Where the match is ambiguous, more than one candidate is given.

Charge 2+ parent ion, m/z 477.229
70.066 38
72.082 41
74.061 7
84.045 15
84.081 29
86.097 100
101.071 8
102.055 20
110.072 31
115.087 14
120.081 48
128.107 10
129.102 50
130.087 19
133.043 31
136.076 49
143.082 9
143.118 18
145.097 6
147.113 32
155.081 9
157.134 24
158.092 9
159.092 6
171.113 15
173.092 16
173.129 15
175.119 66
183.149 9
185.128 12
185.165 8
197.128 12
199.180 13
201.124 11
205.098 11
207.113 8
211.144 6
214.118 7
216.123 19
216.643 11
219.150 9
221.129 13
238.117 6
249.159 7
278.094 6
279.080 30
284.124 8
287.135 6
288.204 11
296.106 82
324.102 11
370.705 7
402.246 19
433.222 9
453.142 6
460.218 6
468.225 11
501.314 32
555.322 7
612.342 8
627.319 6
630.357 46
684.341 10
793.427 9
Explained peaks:
y1 +R 175.119
y2 +L 288.204
y3 +N 402.246
y4 +V 501.314
y5 +E 630.357
y6 +Y 793.427
b2 +C(+57.02)Y 324.102
b3 +E 453.142
y1-NH3 158.092
y5-H2O 612.342
a1 133.043
a2 296.106
precursor-H2O++ 468.225
int(VN) 214.118
imm. V 72.082
imm. E-H2O 84.045
imm. L/I 86.097
imm. E 102.055
imm. Y 136.076
Candidate: C(+57.02)YEVNLR, 0.99
Formula: C40H64N12O13S
Calculated monoisotopic mass: 952.4437 Da
Matched intensity: 47%
Bond coverage: 6 of 6
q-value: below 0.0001
Species: Mus musculus
Observed mass: 952.443 Da
Order not fixed by the main ion series: none

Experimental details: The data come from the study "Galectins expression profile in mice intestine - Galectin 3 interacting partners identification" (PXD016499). In terms of species, the sample is from Mus musculus. Conditions of this sample: strain: C57BL/6; material: jejunum enterocytes. Proteolysis: trypsin. Note that fragmentation was by HCD.